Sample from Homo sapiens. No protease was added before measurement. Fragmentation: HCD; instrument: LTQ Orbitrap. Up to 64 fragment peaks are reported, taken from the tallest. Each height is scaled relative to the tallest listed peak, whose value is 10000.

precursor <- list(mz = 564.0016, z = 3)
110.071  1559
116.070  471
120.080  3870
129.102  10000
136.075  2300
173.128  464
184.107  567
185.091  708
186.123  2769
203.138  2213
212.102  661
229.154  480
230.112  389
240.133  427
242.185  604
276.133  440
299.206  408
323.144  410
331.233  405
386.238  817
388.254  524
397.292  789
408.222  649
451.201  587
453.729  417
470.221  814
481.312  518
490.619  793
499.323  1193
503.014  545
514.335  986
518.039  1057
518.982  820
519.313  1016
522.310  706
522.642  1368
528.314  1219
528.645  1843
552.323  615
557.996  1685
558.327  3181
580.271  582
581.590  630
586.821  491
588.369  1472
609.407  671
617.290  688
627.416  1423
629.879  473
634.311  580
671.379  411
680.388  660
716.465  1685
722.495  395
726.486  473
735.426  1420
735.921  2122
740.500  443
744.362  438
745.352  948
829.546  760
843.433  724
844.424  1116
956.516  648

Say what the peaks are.
y2 +LA	203.138
y3 +K	331.233
y4 +G	388.254
y6 +SL	588.369
y7 +K	716.465
y8 +L	829.546
b2 +QT	230.112
b5 +KEF	634.311
b12++	680.388
b2-H2O	212.102
b4-NH3	470.221
b5-NH3	617.290
b6-H2O	744.362
b6-NH3	745.352
b7-H2O	843.433
b7-NH3	844.424
b8-H2O	956.516
b10-NH3++	586.821
b12-H2O++	671.379
b13-H2O++	735.426
b13-NH3++	735.921
precursor-H2O+++	557.996
precursor-NH3+++	558.327
int LGK	299.206
int KSLG	386.238
imm F	120.080

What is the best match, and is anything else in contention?
QTKEFQVLKSLGKLA (confidence 99%)

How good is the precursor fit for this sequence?
Compared with the calculated m/z (564.0014), the error amounts to +0.3 ppm.

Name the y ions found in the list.
y2, y3, y4, y6, y7 and y8.